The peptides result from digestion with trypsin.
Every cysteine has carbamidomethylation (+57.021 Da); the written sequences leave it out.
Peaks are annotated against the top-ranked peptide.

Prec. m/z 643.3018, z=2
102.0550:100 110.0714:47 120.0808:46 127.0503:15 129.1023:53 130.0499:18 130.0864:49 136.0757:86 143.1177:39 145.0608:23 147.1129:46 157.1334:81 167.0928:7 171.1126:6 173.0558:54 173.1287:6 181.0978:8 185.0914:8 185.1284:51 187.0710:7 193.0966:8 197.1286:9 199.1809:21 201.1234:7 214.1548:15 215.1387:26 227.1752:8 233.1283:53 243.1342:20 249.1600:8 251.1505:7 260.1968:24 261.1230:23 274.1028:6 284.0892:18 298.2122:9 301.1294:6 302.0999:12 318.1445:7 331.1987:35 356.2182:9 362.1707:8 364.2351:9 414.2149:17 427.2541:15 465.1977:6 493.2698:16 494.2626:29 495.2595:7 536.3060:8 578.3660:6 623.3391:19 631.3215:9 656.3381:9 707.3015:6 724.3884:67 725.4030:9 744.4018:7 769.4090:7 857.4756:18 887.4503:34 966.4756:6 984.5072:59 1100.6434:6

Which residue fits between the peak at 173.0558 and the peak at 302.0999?
Observed 129.0441, residue mass 129.0426, matched to glutamate (E).

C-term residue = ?
K = lysine.

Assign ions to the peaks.
147.1129	y1 +K
260.1968	y2 +L
536.3060	y4 +FE
623.3391	y5 +S
724.3884	y6 +T
887.4503	y7 +Y
984.5072	y8 +P
173.0558	b2 +DG
302.0999	b3 +E
129.1023	y1-H2O
130.0864	y1-NH3
284.0892	b3-H2O
145.0608	a2
274.1028	a3
362.1707	int. PYT
465.1977	int. TSFE
102.0550	immonium E
120.0808	immonium F
136.0757	immonium Y

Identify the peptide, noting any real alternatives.
DGEPYTSFELK 0.99
Probable co-eluting peptide: ALLEIIHYPSK, charge 2, m/z 642.37; its peaks: b2 185.1284, b3 298.2122, y3 331.1987, b4 427.2541, y4 494.2626, y5 631.3215, y6 744.4018